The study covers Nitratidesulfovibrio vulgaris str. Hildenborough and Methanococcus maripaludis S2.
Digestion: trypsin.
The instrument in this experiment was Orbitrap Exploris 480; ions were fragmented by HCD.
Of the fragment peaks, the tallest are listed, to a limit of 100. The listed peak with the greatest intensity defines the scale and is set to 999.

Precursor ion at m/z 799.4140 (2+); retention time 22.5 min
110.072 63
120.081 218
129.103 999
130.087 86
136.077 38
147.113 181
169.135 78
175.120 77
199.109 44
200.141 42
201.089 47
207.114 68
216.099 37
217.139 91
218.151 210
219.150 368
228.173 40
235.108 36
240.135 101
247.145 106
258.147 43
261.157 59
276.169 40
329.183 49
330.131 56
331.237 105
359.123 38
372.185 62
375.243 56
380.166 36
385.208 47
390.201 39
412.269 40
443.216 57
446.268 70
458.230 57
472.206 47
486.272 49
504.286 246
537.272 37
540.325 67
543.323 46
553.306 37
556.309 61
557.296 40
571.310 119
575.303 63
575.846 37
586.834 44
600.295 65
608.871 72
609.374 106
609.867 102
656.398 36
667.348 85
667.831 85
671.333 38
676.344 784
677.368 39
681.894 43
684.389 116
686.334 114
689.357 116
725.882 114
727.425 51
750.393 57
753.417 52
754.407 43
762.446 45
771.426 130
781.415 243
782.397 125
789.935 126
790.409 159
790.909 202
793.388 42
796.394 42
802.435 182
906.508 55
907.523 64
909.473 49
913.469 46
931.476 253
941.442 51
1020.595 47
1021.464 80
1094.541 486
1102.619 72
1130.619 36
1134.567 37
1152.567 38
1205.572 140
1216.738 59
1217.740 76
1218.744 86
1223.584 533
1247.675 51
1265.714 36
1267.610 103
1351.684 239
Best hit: FVKEYELNEDLAK
Match confidence: 0.99
Monoisotopic mass: 1596.8035 Da; Precursor error: +6.2 ppm; Bond coverage: 12 of 12; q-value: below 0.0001; Protein: Glutamyl-tRNA(Gln) amidotransferase subunit E (gatE, Q6LXT2); Residues: 462-474; Measured neutral mass: 1596.813 Da; Order not fixed by the main ion series: none
Peak identities:
y(1)-H2O 129.103
y(11)^2 676.344
y(10) 1223.584
y(9) 1094.541
a(2) 219.150
y(8) 931.476
b(4) 504.286
y(11) 1351.684
imm. F 120.081
y(2) 218.151
precursor-NH3^2 790.909
y(7) 802.435
y(1) 147.113
precursor-H2O^2 790.409
y(10)-H2O 1205.572
y(6) 689.357
y(12)^2 725.882
b(2) 247.145
y(3) 331.237
b(10) 1267.610
internal KE-H2O 240.135
y(1)-NH3 130.087
b(5) 667.348
y(11)-NH3^2 667.831
y(4) 446.268
y(5) 575.303
b(3) 375.243
b(4)-H2O 486.272
b(7) 909.473
internal LNED 472.206
y(8)-H2O 913.469
internal KE 258.147
b(6) 796.394
y(2)-H2O 200.141
internal VK 228.173
y(5)-H2O 557.296
imm. Y 136.077
b(9) 1152.567
internal NED 359.123
y(6)-H2O 671.333
b(9)-H2O 1134.567